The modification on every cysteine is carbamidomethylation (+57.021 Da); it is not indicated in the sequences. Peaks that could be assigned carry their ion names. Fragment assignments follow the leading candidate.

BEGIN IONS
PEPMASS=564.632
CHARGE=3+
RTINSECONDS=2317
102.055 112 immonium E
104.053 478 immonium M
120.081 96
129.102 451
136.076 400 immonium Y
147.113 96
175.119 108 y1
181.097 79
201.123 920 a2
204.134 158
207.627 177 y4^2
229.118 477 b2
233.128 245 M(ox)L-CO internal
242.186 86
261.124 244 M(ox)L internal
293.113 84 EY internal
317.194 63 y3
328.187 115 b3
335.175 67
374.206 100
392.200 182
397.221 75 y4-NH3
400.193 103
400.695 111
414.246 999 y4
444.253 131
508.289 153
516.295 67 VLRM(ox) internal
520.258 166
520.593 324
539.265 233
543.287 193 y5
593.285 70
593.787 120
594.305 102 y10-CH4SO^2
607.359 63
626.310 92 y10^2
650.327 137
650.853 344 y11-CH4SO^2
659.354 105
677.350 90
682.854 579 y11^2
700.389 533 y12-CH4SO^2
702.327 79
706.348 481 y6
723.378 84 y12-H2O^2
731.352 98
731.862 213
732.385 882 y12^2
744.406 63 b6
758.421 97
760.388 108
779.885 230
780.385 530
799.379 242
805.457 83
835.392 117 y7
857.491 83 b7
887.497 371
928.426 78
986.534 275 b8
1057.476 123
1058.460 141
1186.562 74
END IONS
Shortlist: {"DLVLRM(ox)LEYEPAAR": "99%"}
Modified residues: oxidation on M6
Formula: C74H122N20O23S
Calculated mass: 1690.8712 Da
Intensity explained: 60%
Bond coverage: 10 of 13
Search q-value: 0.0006
Observed mass: 1690.874 Da
Order taken from the database: D1-L2, R5-M6

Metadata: Recorded for this sample: run type: standard; material: synthetic tryptic peptide pool. Recorded with HCD fragmentation (instrument: Orbitrap Fusion ETD). These are synthetic peptides, not a digest.